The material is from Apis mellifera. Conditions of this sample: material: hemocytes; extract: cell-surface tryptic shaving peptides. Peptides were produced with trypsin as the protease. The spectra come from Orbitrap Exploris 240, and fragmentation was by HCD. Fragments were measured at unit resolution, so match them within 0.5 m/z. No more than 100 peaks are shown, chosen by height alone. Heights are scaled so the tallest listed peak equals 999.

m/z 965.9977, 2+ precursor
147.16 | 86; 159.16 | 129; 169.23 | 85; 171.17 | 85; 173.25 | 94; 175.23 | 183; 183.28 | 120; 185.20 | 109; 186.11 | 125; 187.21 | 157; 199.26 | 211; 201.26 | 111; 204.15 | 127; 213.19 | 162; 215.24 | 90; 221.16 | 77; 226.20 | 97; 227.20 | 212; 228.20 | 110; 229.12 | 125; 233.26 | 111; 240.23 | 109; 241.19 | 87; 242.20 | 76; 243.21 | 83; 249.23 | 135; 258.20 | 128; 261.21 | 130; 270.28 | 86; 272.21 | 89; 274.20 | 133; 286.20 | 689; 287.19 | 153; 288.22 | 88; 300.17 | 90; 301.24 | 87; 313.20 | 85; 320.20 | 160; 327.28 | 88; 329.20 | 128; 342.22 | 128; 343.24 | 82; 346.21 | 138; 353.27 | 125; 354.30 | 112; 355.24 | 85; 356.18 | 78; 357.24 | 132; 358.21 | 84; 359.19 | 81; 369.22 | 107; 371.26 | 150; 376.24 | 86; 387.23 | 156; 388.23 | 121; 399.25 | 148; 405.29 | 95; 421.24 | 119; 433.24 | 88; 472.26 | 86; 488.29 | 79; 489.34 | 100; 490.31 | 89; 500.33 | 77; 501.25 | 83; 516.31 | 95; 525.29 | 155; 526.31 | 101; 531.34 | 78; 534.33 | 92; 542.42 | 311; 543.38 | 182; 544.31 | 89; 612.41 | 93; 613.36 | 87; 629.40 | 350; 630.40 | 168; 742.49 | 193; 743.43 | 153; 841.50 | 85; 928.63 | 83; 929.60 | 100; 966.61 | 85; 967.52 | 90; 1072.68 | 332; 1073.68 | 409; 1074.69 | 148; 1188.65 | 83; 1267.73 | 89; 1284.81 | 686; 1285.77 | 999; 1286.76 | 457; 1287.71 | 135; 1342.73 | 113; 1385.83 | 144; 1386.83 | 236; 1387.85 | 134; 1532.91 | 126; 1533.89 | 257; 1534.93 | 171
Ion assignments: 175.23 [y1 +R]; 346.21 [y3 +GN]; 542.42 [y5 +PV]; 629.40 [y6 +S]; 742.49 [y7 +I]; 928.63 [y9 +SV]; 1072.68 [y11 +GS]; 1284.81 [y13 +PD]; 1385.83 [y14 +T]; 1532.91 [y15 +F]; 173.25 [b2 +GD]; 286.20 [b3 +L]; 399.25 [b4 +I]; 272.21 [y2-NH3]; 329.20 [y3-NH3]; 612.41 [y6-NH3]; 1267.73 [y13-NH3]; 258.20 [a3]; 371.26 [a4]; 841.50 [b8-H2O or y8]; 630.40 [y6 isotope]
Best hit: GDLIFTPDGSSVISPVGNR
Reliability: 0.99
Other possibilities: none found
Monoisotopic mass: 1929.9796 Da
Matched intensity: 29%
Backbone bonds with an ion: 12 of 18
Protein match: Periodic tryptophan protein 2 homolog (LOC551087, A0A7M7RA02)
Protein's organism: Apis mellifera
Measured neutral mass: 1929.981 Da
Residues the ladder does not order: G1-D2, P7-D8, G9-S10, S11-V12, P15-V16, G17-N18